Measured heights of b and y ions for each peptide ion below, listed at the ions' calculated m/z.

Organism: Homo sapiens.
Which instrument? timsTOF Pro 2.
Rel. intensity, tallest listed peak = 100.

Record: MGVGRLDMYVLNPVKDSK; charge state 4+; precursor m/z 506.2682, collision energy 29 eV
* (450.761,53) (y8^2)
* (477.267,92) (y4)
* (501.260,53) (b5)
* (561.775,16) (b10^2)
* (576.335,73) (y5)
* (614.344,47) (b6)
* (647.347,34) (y11^2)
* (673.388,100) (y6)
* (729.371,81) (b7)
* (761.403,65) (y13^2)
* (787.431,37) (y7)
* (860.412,68) (b8)
* (900.515,64) (y8)
* (999.583,39) (y9)
* (1023.475,40) (b9)
* (1122.543,13) (b10)

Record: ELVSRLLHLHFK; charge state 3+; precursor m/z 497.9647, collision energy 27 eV
* (294.181,55) (y2)
* (342.202,65) (b3)
* (431.240,55) (y3)
* (474.785,49) (b8^2)
* (544.324,84) (y4)
* (575.846,56) (y9^2)
* (585.336,13) (b5)
* (599.856,68) (b10^2)
* (625.380,100) (y10^2)
* (673.391,85) (b11^2)
* (681.383,46) (y5)
* (681.922,40) (y11^2)
* (698.420,25) (b6)
* (794.467,30) (y6)
* (811.504,41) (b7)
* (948.562,21) (b8)
* (1063.652,19) (y8)

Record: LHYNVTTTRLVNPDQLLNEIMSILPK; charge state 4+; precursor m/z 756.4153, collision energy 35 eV
* (244.166,63) (y2)
* (528.257,44) (b4)
* (557.366,54) (y5)
* (600.330,30) (b10^2)
* (627.325,40) (b5)
* (635.876,62) (y11^2)
* (649.864,100) (b11^2)
* (688.406,61) (y6)
* (706.886,35) (b12^2)
* (757.418,37) (y13^2)
* (801.490,31) (y7)
* (812.926,41) (b14^2)
* (829.420,47) (b7)
* (862.966,54) (y15^2)
* (876.955,41) (b15^2)
* (930.533,36) (y8)
* (933.497,30) (b16^2)
* (990.039,41) (b17^2)
* (1044.576,40) (y9)
* (1047.061,31) (b18^2)
* (1086.569,23) (b9)
* (1111.582,60) (b19^2)
* (1157.660,20) (y10)
* (1198.665,32) (y21^2)
* (1298.722,33) (b11)
* (1412.765,35) (b12)

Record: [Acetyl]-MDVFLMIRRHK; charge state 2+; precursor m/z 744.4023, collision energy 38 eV
* (388.154,100) (b3)
* (440.273,65) (y3)
* (535.222,34) (b4)
* (648.306,69) (b5)
* (953.583,19) (y7)
* (1048.532,62) (b8)

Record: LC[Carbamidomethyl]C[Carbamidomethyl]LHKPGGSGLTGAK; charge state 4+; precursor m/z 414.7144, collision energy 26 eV
* (275.171,43) (y3)
* (376.219,74) (y4)
* (489.303,27) (y5)
* (546.325,96) (y6)
* (555.763,65) (b10^2)
* (584.273,65) (b11^2)
* (684.296,49) (b5)
* (690.378,45) (y8)
* (747.400,55) (y9)
* (844.452,100) (y10)

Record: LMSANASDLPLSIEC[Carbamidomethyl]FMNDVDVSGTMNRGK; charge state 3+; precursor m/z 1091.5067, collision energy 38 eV
* (332.164,42) (b3)
* (425.714,59) (y8^2)
* (475.248,100) (y9^2)
* (517.244,32) (b5)
* (588.281,46) (b6)
* (639.809,12) (y12^2)
* (675.313,30) (b7)
* (696.830,61) (y13^2)
* (762.351,64) (y14^2)
* (763.388,46) (y7)
* (790.340,45) (b8)
* (850.420,30) (y8)
* (903.424,54) (b9)
* (949.488,36) (y9)
* (1036.964,72) (y18^2)
* (1080.480,37) (y19^2)
* (1163.584,72) (y11)
* (1185.548,77) (y21^2)
* (1299.604,57) (y23^2)
* (1343.120,29) (y24^2)
* (1378.638,52) (y25^2)
* (1435.660,70) (y26^2)
* (1514.694,49) (y28^2)

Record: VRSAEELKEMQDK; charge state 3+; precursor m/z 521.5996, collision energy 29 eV
* (256.177,32) (b2)
* (262.140,2) (y2)
* (389.692,24) (y6^2)
* (390.198,21) (y3)
* (414.246,24) (b4)
* (446.234,37) (y7^2)
* (510.755,33) (y8^2)
* (521.239,24) (y4)
* (521.780,40) (b9^2)
* (543.289,55) (b5)
* (587.300,53) (b10^2)
* (610.795,25) (y10^2)
* (650.281,34) (y5)
* (651.330,28) (b11^2)
* (672.331,100) (b6)
* (708.843,28) (b12^2)
* (778.376,45) (y6)
* (785.415,52) (b7)
* (891.460,30) (y7)
* (913.510,23) (b8)
* (1042.553,21) (b9)

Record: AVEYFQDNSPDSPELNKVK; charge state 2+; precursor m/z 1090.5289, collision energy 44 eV
* (463.219,100) (b4)
* (738.346,55) (b6)
* (853.373,46) (b7)
* (914.531,79) (y8)
* (967.416,41) (b8)
* (1054.448,56) (b9)
* (1327.685,9) (y12)
* (1353.559,23) (b12)

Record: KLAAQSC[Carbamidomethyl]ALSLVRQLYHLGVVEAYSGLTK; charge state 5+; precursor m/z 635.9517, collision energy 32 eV
* (248.160,53) (y2)
* (334.684,87) (y6^2)
* (361.245,70) (y3)
* (384.261,100) (b4)
* (505.298,63) (y5)
* (512.319,13) (b5)
* (668.361,55) (y6)
* (739.398,52) (y7)
* (759.382,53) (b7)
* (868.441,6) (y8)
* (970.530,54) (b17^2)
* (1030.535,32) (b10)
* (1236.683,29) (y12)

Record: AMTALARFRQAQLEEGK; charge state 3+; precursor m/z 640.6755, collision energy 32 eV
* (462.219,40) (y4)
* (509.784,26) (b9^2)
* (575.304,31) (y5)
* (729.904,46) (b13^2)
* (773.428,10) (y13^2)
* (794.425,100) (b14^2)
* (858.946,76) (b15^2)
* (859.471,57) (y15^2)
* (887.457,55) (b16^2)
* (1058.559,41) (y9)

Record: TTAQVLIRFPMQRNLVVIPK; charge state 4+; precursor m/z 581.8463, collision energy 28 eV
* (203.103,55) (b2)
* (244.166,63) (y2)
* (357.250,50) (y3)
* (402.198,70) (b4)
* (501.267,69) (b5)
* (614.351,6) (b6)
* (647.887,72) (y11^2)
* (721.421,73) (y12^2)
* (727.435,100) (b7)
* (883.536,61) (b8)
* (885.496,66) (b15^2)
* (935.030,91) (b16^2)
* (984.564,42) (b17^2)
* (1294.766,6) (y11)

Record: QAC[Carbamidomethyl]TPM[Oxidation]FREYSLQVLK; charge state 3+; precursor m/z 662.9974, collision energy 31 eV
* (360.134,57) (b3)
* (487.324,83) (y4)
* (600.408,46) (y5)
* (687.440,20) (y6)
* (715.379,87) (y11^2)
* (763.905,100) (y12^2)
* (814.429,84) (y13^2)
* (850.503,66) (y7)
* (894.445,61) (y14^2)
* (929.963,69) (y15^2)